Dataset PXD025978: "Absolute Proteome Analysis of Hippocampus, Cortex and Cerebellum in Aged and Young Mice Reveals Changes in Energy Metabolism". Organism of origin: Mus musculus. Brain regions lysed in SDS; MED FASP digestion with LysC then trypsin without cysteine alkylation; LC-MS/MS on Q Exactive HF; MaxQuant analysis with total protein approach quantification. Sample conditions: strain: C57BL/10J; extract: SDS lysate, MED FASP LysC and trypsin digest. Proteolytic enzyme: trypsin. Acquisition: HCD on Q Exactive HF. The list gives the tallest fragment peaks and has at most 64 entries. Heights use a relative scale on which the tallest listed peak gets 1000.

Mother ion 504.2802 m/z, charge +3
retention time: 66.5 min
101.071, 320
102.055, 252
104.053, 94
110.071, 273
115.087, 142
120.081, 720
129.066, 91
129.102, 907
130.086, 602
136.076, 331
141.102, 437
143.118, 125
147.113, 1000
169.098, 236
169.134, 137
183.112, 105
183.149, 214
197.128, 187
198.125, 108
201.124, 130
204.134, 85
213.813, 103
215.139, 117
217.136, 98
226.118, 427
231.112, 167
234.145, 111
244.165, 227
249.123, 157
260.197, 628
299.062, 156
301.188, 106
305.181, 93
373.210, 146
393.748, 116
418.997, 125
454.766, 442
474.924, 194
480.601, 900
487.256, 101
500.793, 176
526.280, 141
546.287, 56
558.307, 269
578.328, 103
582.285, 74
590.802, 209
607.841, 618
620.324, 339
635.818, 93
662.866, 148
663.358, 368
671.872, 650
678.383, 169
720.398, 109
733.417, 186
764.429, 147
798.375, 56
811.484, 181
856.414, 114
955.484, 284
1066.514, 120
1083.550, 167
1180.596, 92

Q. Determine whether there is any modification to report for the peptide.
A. No reportable modification.

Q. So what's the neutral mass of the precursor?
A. A neutral mass of 1509.819 Da follows from (m/z − 1.00728) × 3.

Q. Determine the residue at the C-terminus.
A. It is lysine (K).

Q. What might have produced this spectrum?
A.
* APQVDVDRAVAELK (almost certain, 99%)

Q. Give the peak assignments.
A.
ion	m/z
y1+	147.113
y2+	260.197
y7++	393.748
y9++	500.793
y10++	558.307
y11++	607.841
y12++	671.872
y13++	720.398
y13+++	480.601
b2+	169.098
b10++	526.280
y1-H2O+	129.102
y1-NH3+	130.086
y12-H2O++	662.866
y12-NH3++	663.358
a2+	141.102
imm(Q)	101.071
imm(E)	102.055